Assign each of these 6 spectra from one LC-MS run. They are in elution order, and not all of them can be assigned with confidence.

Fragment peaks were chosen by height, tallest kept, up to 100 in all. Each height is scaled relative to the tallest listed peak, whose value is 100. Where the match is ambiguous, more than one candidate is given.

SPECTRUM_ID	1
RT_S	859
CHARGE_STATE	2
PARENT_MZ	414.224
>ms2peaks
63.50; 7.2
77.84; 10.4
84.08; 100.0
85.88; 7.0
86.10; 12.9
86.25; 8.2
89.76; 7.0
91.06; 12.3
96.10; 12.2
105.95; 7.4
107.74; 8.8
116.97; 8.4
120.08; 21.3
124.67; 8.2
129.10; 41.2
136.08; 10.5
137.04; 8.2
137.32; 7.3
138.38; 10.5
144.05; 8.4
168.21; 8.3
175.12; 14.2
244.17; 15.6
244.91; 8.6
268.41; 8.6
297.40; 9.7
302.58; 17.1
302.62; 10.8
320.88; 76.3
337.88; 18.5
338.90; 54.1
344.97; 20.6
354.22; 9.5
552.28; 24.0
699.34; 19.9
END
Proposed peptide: no reliable match

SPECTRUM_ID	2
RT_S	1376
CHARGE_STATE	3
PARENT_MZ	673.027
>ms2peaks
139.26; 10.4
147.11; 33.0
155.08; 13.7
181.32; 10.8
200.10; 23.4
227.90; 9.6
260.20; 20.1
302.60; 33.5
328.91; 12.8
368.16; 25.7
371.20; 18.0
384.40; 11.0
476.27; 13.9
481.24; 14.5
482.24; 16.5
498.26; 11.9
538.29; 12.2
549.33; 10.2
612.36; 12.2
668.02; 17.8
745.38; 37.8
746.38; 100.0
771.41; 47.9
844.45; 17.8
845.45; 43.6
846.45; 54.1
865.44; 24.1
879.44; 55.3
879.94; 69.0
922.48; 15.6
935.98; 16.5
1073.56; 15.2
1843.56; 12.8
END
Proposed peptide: no reliable match

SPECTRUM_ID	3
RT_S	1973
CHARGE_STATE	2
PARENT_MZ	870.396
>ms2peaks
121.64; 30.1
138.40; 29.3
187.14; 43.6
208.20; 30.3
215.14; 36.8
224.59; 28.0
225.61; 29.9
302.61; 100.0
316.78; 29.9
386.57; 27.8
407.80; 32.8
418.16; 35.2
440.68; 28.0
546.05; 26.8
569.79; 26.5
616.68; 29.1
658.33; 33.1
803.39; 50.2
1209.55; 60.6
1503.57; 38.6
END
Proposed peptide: no peptide assigned

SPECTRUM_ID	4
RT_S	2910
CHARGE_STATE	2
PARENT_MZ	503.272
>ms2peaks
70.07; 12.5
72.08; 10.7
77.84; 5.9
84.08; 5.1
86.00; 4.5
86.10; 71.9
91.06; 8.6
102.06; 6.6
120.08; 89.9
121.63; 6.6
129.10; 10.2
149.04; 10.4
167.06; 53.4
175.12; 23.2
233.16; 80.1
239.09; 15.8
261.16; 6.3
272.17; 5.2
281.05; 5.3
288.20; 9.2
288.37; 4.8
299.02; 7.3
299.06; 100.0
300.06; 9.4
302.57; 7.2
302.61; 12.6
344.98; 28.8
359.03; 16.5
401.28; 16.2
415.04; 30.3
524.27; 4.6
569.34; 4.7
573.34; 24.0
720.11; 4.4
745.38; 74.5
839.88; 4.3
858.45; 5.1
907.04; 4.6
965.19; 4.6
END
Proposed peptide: FIGDGDIIR
ID confidence: fairly confident, 90%
Cleavages seen: 6 of 8
Organism: Aspergillus brasiliensis
Marked peaks:
imm(L/I) 86.10
imm(F) 120.08
y(1) 175.12
a(2) 233.16
b(2) 261.16
y(2) 288.20
y(3) 401.28
y(5) 573.34
y(7) 745.38
y(8) 858.45

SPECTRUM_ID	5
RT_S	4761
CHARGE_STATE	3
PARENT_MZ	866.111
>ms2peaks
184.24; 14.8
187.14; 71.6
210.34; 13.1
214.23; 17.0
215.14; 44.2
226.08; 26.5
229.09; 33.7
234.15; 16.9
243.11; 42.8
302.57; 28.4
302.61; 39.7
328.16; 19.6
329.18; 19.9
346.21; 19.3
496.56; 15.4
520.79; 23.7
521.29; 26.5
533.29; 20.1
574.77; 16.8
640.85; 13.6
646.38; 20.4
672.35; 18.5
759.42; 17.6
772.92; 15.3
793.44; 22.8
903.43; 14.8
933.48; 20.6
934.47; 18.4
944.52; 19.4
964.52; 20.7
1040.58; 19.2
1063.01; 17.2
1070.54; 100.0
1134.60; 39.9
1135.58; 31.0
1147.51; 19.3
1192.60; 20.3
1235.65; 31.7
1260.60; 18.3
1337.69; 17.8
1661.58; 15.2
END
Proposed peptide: no confident match

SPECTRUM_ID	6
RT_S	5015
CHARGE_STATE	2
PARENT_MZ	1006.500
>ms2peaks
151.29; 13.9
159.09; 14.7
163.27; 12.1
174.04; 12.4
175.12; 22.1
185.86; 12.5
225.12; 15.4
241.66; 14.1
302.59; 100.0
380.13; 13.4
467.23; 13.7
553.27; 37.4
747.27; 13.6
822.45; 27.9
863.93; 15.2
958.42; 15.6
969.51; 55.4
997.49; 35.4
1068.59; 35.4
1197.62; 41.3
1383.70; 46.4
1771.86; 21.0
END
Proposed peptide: not identified

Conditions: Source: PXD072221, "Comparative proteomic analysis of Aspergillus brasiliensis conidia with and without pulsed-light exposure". Species: Aspergillus brasiliensis CBS 101740. Recorded for this sample: strain: CBS 101740; material: conidia; treatment: untreated control; dose: 0 J/cm2. The proteins were cleaved with trypsin. The data come from Q Exactive HF.